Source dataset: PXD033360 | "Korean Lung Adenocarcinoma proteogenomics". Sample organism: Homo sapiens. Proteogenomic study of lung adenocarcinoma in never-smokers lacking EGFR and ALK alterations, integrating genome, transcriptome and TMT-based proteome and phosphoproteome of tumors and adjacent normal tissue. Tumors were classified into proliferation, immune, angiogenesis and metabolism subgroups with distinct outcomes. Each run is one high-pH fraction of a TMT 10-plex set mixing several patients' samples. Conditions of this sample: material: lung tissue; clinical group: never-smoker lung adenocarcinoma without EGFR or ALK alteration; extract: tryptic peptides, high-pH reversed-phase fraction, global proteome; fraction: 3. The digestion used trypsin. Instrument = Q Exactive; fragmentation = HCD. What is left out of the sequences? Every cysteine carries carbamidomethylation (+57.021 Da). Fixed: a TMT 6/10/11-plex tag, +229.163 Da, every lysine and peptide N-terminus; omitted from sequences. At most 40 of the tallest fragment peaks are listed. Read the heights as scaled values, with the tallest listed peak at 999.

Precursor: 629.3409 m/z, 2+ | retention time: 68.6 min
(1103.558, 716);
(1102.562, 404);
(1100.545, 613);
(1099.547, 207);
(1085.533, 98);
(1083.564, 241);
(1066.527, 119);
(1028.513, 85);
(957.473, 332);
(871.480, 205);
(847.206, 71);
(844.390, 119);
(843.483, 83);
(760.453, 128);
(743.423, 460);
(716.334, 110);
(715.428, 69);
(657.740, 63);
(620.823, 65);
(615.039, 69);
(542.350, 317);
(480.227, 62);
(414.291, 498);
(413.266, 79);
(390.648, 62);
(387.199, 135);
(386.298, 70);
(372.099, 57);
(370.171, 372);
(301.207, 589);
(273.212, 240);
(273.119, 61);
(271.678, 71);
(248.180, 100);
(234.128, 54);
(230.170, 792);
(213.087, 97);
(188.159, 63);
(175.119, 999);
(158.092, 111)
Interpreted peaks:
158.092	y1-NH3
175.119	y1
213.087	internal PD
230.170	tag ion
273.119	y2-NH3
273.212	a1
301.207	b1
370.171	y3-NH3
386.298	a2
387.199	y3
414.291	b2
542.350	b3
620.823	precursor-NH3^2
715.428	a5
716.334	y6
743.423	b5
843.483	a6
844.390	y7
871.480	b6
957.473	y8
1066.527	b8-NH3
1083.564	b8
Best match: AIQSNQPDR
Estimated probability: 99%
Chemical formula: C49[13C]4H89N16[15N]O18 | Monoisotopic mass: 1256.6676 Da | Precursor error: -0.3 ppm | Bonds covered: 6 of 8 | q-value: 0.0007 | Neutral mass: 1256.667 Da